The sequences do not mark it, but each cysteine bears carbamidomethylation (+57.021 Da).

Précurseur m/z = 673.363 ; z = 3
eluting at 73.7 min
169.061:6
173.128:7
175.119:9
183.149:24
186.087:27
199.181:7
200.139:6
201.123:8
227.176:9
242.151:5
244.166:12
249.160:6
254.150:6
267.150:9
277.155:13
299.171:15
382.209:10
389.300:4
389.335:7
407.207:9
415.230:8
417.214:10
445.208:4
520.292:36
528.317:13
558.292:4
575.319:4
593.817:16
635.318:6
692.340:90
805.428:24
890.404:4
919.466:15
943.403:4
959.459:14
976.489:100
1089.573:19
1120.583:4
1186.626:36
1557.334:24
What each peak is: y1 at 175.119, y3 at 407.207, y4 at 520.292, y5 at 635.318, y6 at 692.340, y7 at 805.428, y8 at 919.466, y9 at 976.489, y10 at 1089.573, y11 at 1186.626, y11^2 at 593.817, b2 at 186.087, b3 at 299.171, b5 at 575.319, y9-NH3 at 959.459, b2-NH3 at 169.061, b4-NH3 at 445.208, b5-NH3 at 558.292, internal LY-CO at 249.160, internal LY at 277.155, internal PIGN at 382.209
Matches:
#1 ANLYLVGTPIGNLGDITMR (prob. 0.99)
Mods: none
Formula: C89H148N24O27S
Theoretical neutral mass: 2017.0666 Da
Bonds covered: 13 of 18
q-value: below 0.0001
Protein: Ribosomal RNA small subunit methyltransferase I (rsmI, A0AAF1DBF5)
Protein positions: 2-20
Stretches of unproven order: A1-N2, Y4-L5, V6-T8, T17-M18

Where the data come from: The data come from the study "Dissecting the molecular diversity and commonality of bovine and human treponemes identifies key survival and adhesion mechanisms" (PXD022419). Recorded for this sample: organism: Treponema phagedenis; material: cell pellet. Proteins were subjected to digestion with trypsin. The instrument in this experiment was Q Exactive.